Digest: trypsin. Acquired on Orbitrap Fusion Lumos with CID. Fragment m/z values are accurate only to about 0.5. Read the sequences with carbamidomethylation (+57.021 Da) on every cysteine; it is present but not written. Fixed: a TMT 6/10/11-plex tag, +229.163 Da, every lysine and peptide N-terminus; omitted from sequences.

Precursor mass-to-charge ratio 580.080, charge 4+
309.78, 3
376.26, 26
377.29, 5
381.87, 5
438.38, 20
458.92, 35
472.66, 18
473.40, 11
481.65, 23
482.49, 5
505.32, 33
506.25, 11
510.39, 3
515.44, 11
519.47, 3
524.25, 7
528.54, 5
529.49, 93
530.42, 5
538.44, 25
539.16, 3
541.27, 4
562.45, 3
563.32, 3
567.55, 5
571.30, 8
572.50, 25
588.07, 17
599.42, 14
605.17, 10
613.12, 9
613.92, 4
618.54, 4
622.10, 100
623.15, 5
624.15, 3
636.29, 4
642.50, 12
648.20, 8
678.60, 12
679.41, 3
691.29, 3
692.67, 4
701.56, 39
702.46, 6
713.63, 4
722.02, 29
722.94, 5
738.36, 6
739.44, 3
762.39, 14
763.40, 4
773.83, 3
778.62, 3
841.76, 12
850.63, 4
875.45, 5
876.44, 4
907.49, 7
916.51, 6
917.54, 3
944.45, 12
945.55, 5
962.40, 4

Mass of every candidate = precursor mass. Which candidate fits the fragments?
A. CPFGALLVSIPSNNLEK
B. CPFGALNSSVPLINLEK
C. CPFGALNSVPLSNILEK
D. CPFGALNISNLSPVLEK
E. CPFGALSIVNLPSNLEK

CPFGALSIVNLPSNLEK, option E. Matched b and y ion counts: 12 for A, 11 for B, 10 for C, 10 for D and 16 for E.

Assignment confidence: confident
Annotation: y1 = 376.26, y1 M+1 = 377.29, b6++ = 438.38, y6++ = 458.92, y2 = 505.32, y2 M+1 = 506.25, y7++ = 515.44, b8-H2O++ = 529.49, b8++ = 538.44, y8++ = 572.50, b9++ = 588.07, y3 = 618.54, y9++ = 622.10, y10++ = 678.60, b4 = 691.29, b11++ = 701.56, y11++ = 722.02, b5 = 762.39, b5 M+1 = 763.40, y12++ = 778.62, b6 = 875.45, b6 M+1 = 876.44, y6 = 916.51, y6 M+1 = 917.54, b7-H2O = 944.45, b7-H2O M+1 = 945.55